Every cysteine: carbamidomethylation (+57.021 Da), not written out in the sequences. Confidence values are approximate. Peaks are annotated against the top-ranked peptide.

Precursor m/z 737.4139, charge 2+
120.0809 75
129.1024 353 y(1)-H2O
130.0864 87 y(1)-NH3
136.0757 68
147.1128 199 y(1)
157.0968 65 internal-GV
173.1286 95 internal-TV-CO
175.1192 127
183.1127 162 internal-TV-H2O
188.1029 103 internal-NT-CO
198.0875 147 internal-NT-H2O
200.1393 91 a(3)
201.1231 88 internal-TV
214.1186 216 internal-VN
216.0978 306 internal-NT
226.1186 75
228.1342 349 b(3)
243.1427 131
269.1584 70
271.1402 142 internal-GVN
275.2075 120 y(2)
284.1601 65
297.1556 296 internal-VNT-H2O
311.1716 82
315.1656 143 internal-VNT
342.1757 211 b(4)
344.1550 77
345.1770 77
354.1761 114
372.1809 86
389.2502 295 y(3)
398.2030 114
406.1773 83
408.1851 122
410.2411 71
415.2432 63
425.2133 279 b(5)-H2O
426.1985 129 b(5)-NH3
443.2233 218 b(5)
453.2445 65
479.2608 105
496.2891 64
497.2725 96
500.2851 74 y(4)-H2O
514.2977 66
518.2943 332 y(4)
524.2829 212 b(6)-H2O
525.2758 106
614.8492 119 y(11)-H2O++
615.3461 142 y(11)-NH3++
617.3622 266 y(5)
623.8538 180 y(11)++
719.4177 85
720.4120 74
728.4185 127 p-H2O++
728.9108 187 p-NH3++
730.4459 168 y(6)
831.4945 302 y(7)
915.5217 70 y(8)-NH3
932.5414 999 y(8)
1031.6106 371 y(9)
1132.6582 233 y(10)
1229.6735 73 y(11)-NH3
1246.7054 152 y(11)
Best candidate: AGVNTVTTLVENKK
Estimated probability: 99%
Other possibilities: none in contention
Modifications: none
Molecular formula: C63H112N18O22
Intensity explained: 79%
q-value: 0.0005

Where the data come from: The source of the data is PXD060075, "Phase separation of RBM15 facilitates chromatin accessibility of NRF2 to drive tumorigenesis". The origin of the sample is Homo sapiens. The sample: extract: immunoprecipitate, in-gel digest. Proteins were digested with trypsin. The fragmentation method was HCD, and the measurements were made on Q Exactive.